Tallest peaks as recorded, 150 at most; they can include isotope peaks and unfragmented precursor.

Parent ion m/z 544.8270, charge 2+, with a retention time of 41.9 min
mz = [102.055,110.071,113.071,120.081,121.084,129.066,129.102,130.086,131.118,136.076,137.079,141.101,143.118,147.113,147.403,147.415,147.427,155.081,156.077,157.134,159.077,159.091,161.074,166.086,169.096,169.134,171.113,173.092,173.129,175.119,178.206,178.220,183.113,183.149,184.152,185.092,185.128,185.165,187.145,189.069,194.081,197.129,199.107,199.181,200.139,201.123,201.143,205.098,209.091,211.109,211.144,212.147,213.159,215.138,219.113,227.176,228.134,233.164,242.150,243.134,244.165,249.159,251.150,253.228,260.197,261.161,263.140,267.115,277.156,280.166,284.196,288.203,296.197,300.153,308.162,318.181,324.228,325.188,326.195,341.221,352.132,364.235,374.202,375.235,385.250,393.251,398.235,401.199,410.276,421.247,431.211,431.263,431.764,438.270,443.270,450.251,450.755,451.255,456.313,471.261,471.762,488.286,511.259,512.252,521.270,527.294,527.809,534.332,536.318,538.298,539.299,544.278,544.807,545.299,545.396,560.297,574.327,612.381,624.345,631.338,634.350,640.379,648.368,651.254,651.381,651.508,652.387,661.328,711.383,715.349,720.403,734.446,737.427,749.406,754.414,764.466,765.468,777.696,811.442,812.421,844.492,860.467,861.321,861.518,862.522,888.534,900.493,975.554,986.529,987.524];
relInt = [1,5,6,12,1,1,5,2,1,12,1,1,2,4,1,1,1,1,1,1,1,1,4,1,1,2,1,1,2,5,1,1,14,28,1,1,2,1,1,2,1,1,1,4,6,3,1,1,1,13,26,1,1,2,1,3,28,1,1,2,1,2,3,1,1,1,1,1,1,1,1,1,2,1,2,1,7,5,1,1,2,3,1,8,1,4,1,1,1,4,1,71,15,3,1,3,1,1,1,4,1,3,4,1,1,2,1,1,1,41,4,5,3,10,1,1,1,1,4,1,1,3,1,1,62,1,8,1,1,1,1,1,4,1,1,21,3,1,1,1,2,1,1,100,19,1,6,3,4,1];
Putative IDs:
1. LNPLIYSLR (0.50)
2. LNPIIYSLR (0.20)
3. LNPILYSLR (0.15)
4. LNPLLYSLR (0.15)
The I/L forms fit the peaks equally well.
Observed mass: 1087.639 Da
Identified fragments for the first candidate: 861.52 -> y7; 431.26 -> y7(2+); 651.38 -> y5; 538.30 -> y4; 228.13 -> b2; 183.15 -> PL-CO internal; 211.14 -> PL internal; 764.47 -> y6; 862.52 -> y7 M+1; 431.76 -> y7(2+) M+1; 183.11 -> SL-H2O internal; 211.11 -> b2-NH3; 136.08 -> imm(Y); 652.39 -> y5 M+1; 375.24 -> y3; 324.23 -> PLI internal; 200.14 -> a2; 175.12 -> y1; 325.19 -> b3; 539.30 -> y4 M+1; 421.25 -> b4-NH3; 199.18 -> LI-CO internal; 227.18 -> LI internal; 201.12 -> SL internal; 438.27 -> b4; 975.55 -> y8; 765.47 -> y6 M+1; 488.29 -> y8(2+); 308.16 -> b3-NH3; 173.13 -> SL-CO internal; 249.16 -> IY-CO internal; 844.49 -> y7-NH3; 536.32 -> precursor-NH3(2+); 410.28 -> a4; 521.27 -> y4-NH3; 212.15 -> PL internal M+1; 534.33 -> b5-NH3; 574.33 -> PLIYS internal; 288.20 -> y2; 326.20 -> y5(2+); 184.15 -> PL-CO internal M+1; 634.35 -> y5-NH3; 277.16 -> IY internal; 137.08 -> imm(Y) M+1; 201.14 -> a2 M+1

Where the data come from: The sample: run type: standard; material: synthetic tryptic peptide pool. How were the spectra acquired? On Orbitrap Fusion ETD, using HCD. The sample consists of synthetic peptides.